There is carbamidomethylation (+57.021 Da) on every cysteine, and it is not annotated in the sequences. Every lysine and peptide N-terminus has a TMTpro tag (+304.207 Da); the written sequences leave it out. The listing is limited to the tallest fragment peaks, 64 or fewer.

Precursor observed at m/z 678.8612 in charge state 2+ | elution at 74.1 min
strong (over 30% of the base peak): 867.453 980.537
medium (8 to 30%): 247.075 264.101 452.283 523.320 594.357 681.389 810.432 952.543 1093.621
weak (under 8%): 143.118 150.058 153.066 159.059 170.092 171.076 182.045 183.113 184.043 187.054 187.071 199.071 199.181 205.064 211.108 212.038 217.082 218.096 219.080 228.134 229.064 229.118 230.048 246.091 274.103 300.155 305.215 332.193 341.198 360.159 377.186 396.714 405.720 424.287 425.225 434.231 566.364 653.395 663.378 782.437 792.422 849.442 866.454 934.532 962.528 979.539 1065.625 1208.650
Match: FAASEGLINM
Confidence in the match: 99%
PTMs: only the fixed ones
Calculated monoisotopic mass: 1355.7080 Da
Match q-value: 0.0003
From protein: ELMO domain-containing protein 1 (Elmod1, Q3V1U8)
Position in protein: 317-326
Neutral mass: 1355.708 Da
Order not shown by the fragments: none
Interpreted peaks:
- 150.058: y(1)
- 264.101: y(2)
- 377.186: y(3)
- 452.283: b(1)
- 523.320: b(2)
- 594.357: b(3)
- 681.389: b(4)
- 810.432: b(5)
- 867.453: b(6)
- 980.537: b(7)
- 1093.621: b(8)
- 246.091: y(2)-H2O
- 247.075: y(2)-NH3
- 360.159: y(3)-NH3
- 663.378: b(4)-H2O
- 792.422: b(5)-H2O
- 849.442: b(6)-H2O
- 962.528: b(7)-H2O
- 424.287: a(1)
- 566.364: a(3)
- 653.395: a(4)
- 782.437: a(5)
- 952.543: a(7)
- 1065.625: a(8)
- 187.071: int. EG
- 199.071: int. SE-H2O
- 217.082: int. SE
- 228.134: int. IN
- 274.103: int. SEG
- 300.155: int. EGL
- 305.215: intact tag

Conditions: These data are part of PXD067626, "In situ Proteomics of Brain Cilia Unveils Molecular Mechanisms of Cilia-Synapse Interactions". The origin of the sample is Mus musculus. Recorded for this sample: extract: streptavidin-enriched biotinylated proteins; fraction: fraction 6. Enzyme used for proteolysis: trypsin. Method used for fragmentation: HCD.